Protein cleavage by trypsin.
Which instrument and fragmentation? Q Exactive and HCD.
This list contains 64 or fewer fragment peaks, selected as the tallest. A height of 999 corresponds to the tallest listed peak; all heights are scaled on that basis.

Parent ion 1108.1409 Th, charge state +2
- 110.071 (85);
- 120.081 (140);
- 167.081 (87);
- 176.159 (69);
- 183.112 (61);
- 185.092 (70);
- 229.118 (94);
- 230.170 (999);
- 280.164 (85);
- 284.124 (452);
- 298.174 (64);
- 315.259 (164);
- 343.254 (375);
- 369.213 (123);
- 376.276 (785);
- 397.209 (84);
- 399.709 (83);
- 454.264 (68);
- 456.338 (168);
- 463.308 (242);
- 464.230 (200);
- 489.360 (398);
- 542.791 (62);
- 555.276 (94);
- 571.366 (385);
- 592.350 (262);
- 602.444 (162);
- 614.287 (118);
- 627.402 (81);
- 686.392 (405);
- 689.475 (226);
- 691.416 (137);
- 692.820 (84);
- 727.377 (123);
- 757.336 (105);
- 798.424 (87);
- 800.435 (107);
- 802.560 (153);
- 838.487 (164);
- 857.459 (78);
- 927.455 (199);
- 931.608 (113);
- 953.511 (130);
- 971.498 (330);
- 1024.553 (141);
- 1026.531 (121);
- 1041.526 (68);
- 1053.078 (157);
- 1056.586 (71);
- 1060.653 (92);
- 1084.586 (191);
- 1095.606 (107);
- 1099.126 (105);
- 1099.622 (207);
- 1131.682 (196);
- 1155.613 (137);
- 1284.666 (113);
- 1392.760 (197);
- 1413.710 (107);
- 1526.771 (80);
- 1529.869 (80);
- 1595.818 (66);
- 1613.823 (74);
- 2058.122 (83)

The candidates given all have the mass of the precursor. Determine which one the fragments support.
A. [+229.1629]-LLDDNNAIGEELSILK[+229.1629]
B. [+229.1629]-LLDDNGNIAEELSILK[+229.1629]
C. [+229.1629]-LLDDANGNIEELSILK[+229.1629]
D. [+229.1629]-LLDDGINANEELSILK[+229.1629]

B, sequence [+229.1629]-LLDDNGNIAEELSILK[+229.1629]. b and y ions with a match: 18 for A, 21 for B, 17 for C and 17 for D.

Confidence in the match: 0.90
Assignments: 376.276: y1 | 489.360: y2 | 602.444: y3 | 689.475: y4 | 802.560: y5 | 931.608: y6 | 1060.653: y7 | 1131.682: y8 | 1529.869: y12 | 343.254: b1 | 456.338: b2 | 571.366: b3 | 686.392: b4 | 800.435: b5 | 857.459: b6 | 971.498: b7 | 1084.586: b8 | 1155.613: b9 | 1284.666: b10 | 1413.710: b11 | 1613.823: b13 | 1595.818: b13-H2O | 315.259: a1 | 1056.586: a8 | 1099.126: parent-H2O^2+ | 1099.622: parent-NH3^2+ | 229.118: int. LD | 230.170: tag ion